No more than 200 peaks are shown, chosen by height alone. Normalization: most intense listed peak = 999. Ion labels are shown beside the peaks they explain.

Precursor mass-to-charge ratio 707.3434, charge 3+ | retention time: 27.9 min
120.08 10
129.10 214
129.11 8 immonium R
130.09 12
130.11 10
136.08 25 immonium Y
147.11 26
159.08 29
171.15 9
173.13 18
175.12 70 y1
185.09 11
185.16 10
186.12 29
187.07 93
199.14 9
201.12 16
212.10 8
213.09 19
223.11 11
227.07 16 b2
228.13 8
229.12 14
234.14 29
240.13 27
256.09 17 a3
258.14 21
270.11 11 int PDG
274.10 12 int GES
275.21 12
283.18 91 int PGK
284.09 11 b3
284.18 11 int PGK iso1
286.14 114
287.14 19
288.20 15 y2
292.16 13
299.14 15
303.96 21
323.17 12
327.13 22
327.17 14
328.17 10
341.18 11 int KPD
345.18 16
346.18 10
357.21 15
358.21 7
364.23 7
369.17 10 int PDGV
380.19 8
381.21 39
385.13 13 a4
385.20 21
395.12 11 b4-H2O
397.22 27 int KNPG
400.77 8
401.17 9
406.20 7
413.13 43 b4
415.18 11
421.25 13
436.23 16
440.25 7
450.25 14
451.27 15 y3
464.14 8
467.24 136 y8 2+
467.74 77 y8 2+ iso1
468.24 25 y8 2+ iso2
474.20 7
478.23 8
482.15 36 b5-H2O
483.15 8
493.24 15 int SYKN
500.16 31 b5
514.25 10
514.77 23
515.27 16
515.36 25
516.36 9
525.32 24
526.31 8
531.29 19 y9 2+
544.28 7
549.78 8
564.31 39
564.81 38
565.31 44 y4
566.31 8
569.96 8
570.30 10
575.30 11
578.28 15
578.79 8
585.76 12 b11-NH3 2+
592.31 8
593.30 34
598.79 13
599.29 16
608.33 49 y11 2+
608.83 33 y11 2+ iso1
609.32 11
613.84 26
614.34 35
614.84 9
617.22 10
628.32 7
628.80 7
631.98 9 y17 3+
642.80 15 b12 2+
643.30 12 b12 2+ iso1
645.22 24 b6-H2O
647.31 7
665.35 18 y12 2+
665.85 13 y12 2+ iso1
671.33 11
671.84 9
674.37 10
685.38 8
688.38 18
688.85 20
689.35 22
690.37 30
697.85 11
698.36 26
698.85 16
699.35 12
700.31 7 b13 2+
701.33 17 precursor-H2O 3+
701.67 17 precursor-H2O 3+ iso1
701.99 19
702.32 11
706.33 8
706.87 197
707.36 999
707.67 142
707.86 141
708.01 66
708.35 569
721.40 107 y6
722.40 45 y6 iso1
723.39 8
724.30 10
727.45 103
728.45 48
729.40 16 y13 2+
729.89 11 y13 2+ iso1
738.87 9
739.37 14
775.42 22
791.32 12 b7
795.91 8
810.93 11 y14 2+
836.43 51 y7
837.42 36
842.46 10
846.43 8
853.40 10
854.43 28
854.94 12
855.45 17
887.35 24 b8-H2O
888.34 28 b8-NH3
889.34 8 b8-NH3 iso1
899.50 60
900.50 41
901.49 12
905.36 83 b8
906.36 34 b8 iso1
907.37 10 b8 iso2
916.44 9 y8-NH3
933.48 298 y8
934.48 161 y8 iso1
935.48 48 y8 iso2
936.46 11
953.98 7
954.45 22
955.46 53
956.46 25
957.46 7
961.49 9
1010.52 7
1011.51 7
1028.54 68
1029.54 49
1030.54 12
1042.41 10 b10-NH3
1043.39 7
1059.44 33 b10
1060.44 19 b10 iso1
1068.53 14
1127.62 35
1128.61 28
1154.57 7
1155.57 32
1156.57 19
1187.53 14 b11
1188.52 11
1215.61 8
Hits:
* (-17.03)-QDGESYKNPGKPDGVNYIR - very high
Formula: C92H138N26O32
Monoisotopic mass: 2118.9970 Da
Matched intensity: 30%
Bonds covered: 15 of 18
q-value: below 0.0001
From protein: Junctional adhesion molecule C (JAM3, Q9BX67)
Taxon: Homo sapiens
Further peaks fit a co-eluting peptide: ASVSITFDNSDKK, charge 2, m/z 706.36; its peaks: y1 at 147.11, b2 at 159.08, b3 at 258.14, y2 at 275.21, b4 at 345.18, y6 at 706.33, y7 at 853.40, y8 at 954.45, y10 at 1154.57

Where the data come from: Material from Homo sapiens was analysed. Experimental condition: strain: RD cell line; EV-A71 strain H; material: cells; medium: DMEM with 2% FBS; treatment: EV-A71 infection + vehicle (PBS); dose: MOI 0.01; time: 24 h. Enzymatic digestion was performed using trypsin. Mass spectrometer Q Exactive HF, fragmentation HCD.